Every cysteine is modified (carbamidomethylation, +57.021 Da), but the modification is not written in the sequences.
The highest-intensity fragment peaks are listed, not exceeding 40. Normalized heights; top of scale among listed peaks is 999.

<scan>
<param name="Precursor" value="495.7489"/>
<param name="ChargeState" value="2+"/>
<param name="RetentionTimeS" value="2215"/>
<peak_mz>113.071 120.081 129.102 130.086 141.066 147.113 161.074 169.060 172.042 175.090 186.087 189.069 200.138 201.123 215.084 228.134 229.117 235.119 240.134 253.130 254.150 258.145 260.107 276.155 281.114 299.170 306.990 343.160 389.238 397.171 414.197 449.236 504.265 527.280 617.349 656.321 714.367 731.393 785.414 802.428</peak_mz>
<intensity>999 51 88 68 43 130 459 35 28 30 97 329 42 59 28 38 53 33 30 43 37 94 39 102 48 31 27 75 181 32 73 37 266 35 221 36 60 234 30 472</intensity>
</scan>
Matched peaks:
y1 +K	147.113
y2 +E	276.155
y3 +L	389.238
y4 +D	504.265
y5 +I	617.349
y6 +N	731.393
y7 +A	802.428
b2 +GM	189.069
b3 +A	260.107
y1-H2O	129.102
y1-NH3	130.086
y2-H2O	258.145
y6-NH3	714.367
a2	161.074
internal AN	186.087
internal NI-CO	200.138
internal ID-CO	201.123
internal NI	228.134
internal ID	229.117
internal ANI	299.170
internal NID	343.160
internal ANID	414.197
Candidates:
1) GMANIDLEK (very high)
Modifications: none
Elemental formula: C41H71N11O15S
Calculated monoisotopic mass: 989.4852 Da
Error: -2.0 ppm
Matched intensity: 67%
Cleavages seen: 7 of 8
Species: Homo sapiens
Order not shown by the fragments: G1-M2

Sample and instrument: The biological source of the sample is Homo sapiens. Fragmentation type: HCD.